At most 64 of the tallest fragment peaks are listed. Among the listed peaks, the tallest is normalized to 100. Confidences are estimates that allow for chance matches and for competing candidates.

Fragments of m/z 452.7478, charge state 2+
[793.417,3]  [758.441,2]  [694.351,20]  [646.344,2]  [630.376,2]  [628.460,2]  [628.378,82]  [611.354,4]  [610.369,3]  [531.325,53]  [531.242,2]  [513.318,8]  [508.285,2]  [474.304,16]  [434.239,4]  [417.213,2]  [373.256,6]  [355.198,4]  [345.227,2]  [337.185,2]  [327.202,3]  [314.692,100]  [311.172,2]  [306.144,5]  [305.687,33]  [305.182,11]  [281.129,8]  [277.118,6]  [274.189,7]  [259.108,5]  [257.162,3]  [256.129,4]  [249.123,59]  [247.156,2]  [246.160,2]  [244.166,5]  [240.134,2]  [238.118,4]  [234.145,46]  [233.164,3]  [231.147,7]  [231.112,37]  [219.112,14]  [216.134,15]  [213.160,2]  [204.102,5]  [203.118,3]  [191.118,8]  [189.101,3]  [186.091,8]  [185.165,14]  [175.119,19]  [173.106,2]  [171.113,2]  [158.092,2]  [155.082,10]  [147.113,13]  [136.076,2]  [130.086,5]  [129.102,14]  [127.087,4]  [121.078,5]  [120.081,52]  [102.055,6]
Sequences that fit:
* EFPGTVVR | 0.99
Monoisotopic mass: 903.4814 Da | Precursor mass error: -0.4 ppm | Intensity explained: 63% | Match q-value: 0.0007 | Precursor neutral mass: 903.481 Da
Fragment assignments: 102.06 is a1, 120.08 is immonium F, 127.09 is PG-CO internal, 155.08 is PG internal, 158.09 is y1-NH3, 175.12 is y1, 238.12 is PGT-H2O internal, 249.12 is a2, 256.13 is PGT internal, 257.16 is y2-NH3, 259.11 is b2-H2O, 274.19 is y2, 277.12 is b2, 305.69 is y6-H2O^2, 314.69 is y6^2, 355.20 is PGTV internal, 373.26 is y3, 474.30 is y4, 513.32 is y5-H2O, 531.33 is y5, 610.37 is y6-H2O, 611.35 is y6-NH3, 628.38 is y6

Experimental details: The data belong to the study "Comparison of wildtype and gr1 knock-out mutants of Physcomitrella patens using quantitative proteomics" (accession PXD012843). Biological source: Physcomitrium patens. The protein sample was treated with trypsin for digestion. Which instrument and fragmentation? Q Exactive and HCD.